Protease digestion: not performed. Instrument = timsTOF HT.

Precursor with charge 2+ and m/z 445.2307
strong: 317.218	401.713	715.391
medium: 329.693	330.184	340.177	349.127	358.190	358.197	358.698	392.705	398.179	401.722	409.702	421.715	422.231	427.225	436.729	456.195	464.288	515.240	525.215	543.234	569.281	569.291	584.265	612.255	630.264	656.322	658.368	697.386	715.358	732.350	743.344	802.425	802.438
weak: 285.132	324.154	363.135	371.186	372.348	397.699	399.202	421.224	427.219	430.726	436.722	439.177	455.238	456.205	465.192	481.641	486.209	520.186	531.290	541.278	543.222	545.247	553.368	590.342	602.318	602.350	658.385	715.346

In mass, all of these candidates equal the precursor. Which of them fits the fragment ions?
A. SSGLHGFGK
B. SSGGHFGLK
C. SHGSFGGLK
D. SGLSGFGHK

B, peptide SSGGHFGLK. Compare the matched b and y ions: 7 for A, 10 for B, 5 for C and 3 for D.

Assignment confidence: 99%
Assignments: 715.391 = y7, 401.713 = y8^2, 317.218 = y3, 630.264 = b7, 802.425 = y8, 464.288 = y4, 658.368 = y6, 392.705 = y8-18^2, 358.197 = y7^2, 715.358 = a8, 743.344 = b8, 612.255 = b7-18, 329.693 = y6^2, 436.722 = p-17^2, 455.238 = internal HFGL, 285.132 = internal HF